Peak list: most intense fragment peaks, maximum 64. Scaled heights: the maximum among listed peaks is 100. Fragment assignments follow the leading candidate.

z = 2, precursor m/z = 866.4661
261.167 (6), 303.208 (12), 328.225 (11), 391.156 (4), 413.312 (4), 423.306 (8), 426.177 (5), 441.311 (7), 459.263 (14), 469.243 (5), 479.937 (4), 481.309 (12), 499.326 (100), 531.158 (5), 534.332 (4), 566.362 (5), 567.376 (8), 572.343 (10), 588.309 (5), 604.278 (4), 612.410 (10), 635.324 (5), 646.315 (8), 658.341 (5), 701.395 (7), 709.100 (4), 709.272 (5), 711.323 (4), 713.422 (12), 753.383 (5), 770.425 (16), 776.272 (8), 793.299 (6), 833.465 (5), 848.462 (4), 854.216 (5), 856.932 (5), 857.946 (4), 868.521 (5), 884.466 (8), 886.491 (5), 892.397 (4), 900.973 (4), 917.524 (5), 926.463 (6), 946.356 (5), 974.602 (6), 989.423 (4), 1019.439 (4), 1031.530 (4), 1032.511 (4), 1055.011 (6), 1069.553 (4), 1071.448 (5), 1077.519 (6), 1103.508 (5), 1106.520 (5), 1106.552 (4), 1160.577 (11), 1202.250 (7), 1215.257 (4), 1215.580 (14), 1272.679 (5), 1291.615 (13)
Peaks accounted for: 303.208 (y3); 499.326 (y5); 612.410 (y6); 886.491 (y8); 1291.615 (y11); 646.315 (y11^2); 753.383 (y13^2); 328.225 (b3); 441.311 (b4); 423.306 (b4-H2O); 1103.508 (b9-NH3); 1215.580 (b10-H2O); 413.312 (a4); 857.946 (prec-NH3^2)
Candidate sequences:
1) LLTLM[+15.9949]E[-18.0106]FNC[+57.0215]LPVVGK: 85%
2) something else: 15%
Chemical formula: C79H130N18O21S2
Calculated monoisotopic mass: 1730.9099 Da
Explained intensity: 41%
Cleavages seen: 7 of 14
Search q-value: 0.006
Protein: Uncharacterized protein (CHLRE_02g077200v5, A0A2K3E093)
Organism: Chlamydomonas reinhardtii
Order not fixed by the main ion series: M5-F7, N8-C9, P11-V12, V13-K15

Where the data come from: organism=Chlamydomonas reinhardtii. Experimental condition: material: purified mitochondria; extract: immunoprecipitation eluate. Proteolysis was carried out with trypsin. Mass spectrometer used: Q Exactive.